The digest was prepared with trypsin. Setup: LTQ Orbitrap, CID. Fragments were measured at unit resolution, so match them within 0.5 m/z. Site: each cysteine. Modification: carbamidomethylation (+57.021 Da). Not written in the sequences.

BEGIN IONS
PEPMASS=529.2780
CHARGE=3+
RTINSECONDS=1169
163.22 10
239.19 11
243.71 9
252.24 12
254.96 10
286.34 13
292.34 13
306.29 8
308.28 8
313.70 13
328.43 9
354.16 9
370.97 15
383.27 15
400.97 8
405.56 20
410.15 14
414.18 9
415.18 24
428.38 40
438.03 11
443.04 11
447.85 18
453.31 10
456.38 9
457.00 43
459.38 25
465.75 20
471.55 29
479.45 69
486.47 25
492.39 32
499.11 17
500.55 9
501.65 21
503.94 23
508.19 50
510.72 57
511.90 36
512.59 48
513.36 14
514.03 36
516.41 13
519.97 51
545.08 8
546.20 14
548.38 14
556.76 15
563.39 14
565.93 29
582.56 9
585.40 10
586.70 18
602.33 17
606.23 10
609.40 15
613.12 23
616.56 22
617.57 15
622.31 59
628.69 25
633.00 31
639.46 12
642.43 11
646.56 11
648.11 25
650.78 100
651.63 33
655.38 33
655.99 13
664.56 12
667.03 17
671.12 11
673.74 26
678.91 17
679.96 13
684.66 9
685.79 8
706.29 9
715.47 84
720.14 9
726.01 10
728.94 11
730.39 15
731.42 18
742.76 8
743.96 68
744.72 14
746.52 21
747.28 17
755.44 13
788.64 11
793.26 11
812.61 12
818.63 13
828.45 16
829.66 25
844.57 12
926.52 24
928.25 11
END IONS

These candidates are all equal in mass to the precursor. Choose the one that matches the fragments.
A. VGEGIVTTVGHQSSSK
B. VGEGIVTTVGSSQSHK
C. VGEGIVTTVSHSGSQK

B, peptide VGEGIVTTVGSSQSHK. b and y ions matched in the spectrum: 16 for A, 18 for B and 15 for C.

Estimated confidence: very strong
Marked peaks: b5 (456.38) | y9^2 (465.75) | y10^2 (516.41) | y11^2 (565.93) | y12^2 (622.31) | y13^2 (650.78) | y14^2 (715.47) | y7 (730.39) | y15^2 (743.96)